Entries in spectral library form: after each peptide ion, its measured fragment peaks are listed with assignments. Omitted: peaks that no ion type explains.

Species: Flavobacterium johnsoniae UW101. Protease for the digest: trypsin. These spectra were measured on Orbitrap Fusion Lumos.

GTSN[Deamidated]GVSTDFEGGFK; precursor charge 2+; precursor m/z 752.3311
1345.584(54)(y13) 1258.552(77)(y12) 1143.525(168)(y11)
1086.505(129)(y10) 987.437(999)(y9) 969.427(55)(y9-H2O)
900.407(196)(y8) 799.359(117)(y7) 684.333(197)(y6)
537.265(84)(y5) 499.213(68)(b6-H2O) 418.156(38)(b5)
408.223(277)(y4) 400.145(54)(b5-H2O) 361.134(44)(b4)
359.155(37)(SN[Deamidated]GV internal) 351.201(86)(y3) 343.123(86)(b4-H2O)
304.113(34)(TSN[Deamidated] internal) 294.180(50)(y2) 286.102(37)(TSN[Deamidated]-H2O internal)
260.087(114)(SN[Deamidated]G internal) 228.097(94)(b3-H2O) 203.065(53)(SN[Deamidated] internal)
159.075(113)(b2) 147.112(66)(y1) 141.065(47)(b2-H2O)
131.081(92)(a2) 129.101(111)(y1-H2O)
Est. probability: 0.99

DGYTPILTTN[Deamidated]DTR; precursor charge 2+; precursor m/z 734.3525
1132.585(94)(y10) 1031.537(999)(y9) 1013.526(38)(y9-H2O)
934.484(116)(y8) 821.401(377)(y7) 708.317(243)(y6)
629.294(16)(b6-H2O) 607.269(66)(y5) 516.273(53)(y9²⁺)
516.209(31)(b5-H2O) 506.223(20)(y4) 437.167(100)(b4)
425.276(23)(TPIL internal) 419.157(61)(b4-H2O) 391.194(58)(y3)
336.119(144)(b3) 324.229(38)(PIL internal) 322.140(29)(GYT internal)
312.192(26)(TPI internal) 308.125(24)(a3) 276.167(337)(y2)
265.118(79)(YT internal) 237.124(19)(YT-CO internal) 211.144(98)(PI internal)
199.108(15)(TP internal) 183.149(127)(PI-CO internal) 175.119(31)(y1)
136.076(423)(immonium Y)
Est. probability: 0.99

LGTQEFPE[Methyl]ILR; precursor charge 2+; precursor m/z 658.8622
1203.631(160)(y10) 1186.608(31)(y10-NH3) 1146.609(46)(y9)
1045.563(202)(y8) 1028.537(116)(y8-NH3) 917.506(686)(y7)
899.496(69)(y7-H2O) 788.464(691)(y6) 771.440(28)(y6-NH3)
641.396(999)(y5) 624.370(44)(y5-NH3) 593.315(32)(y10-H2O²⁺)
544.344(55)(y4) 514.281(83)(y8-H2O²⁺) 416.177(32)(GTQE internal)
401.286(48)(y3) 382.207(38)(b4-H2O) 359.156(45)(TQE internal)
354.202(38)(PE[Methyl]I internal) 341.145(46)(TQE-H2O internal) 321.202(72)(y5²⁺)
288.202(77)(y2) 272.160(44)(b3) 271.176(92)(y2-NH3)
258.108(55)(QE internal) 254.149(40)(b3-H2O) 241.118(37)(PE[Methyl] internal)
230.113(123)(TQ internal) 212.102(63)(TQ-H2O internal) 175.118(117)(y1)
171.112(80)(b2) 159.076(35)(GT internal) 141.065(30)(GT-H2O internal)
120.080(47)(immonium F)
Est. probability: 0.90

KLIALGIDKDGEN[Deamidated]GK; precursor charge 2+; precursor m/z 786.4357
1443.780(130)(y14) 1330.685(357)(y13) 1217.599(605)(y12)
1146.566(546)(y11) 1033.480(999)(y10) 1015.468(190)(y10-H2O)
863.377(378)(y8) 748.344(198)(y7) 665.846(235)(y13²⁺)
620.252(260)(y6) 609.304(128)(y12²⁺) 596.417(113)(b6)
539.393(273)(b5) 511.398(135)(a5) 505.226(316)(y5)
426.308(233)(b4) 355.271(320)(b3) 337.260(193)(b3-H2O)
319.162(125)(y3) 242.186(141)(b2) 204.135(265)(y2)
147.112(160)(y1)
Est. probability: 0.98

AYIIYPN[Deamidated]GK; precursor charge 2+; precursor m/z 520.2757
805.444(190)(y7) 692.360(190)(y6) 579.276(296)(y5)
416.213(999)(y4) 398.203(176)(y4-H2O) 348.191(100)(b3)
319.161(227)(y3) 270.108(57)(PN[Deamidated]G internal) 235.107(517)(b2)
227.175(81)(II internal) 207.112(672)(a2) 204.133(164)(y2)
199.180(100)(II-CO internal) 147.112(56)(y1) 136.075(453)(immonium Y)
129.102(177)(y1-H2O)
Est. probability: 0.99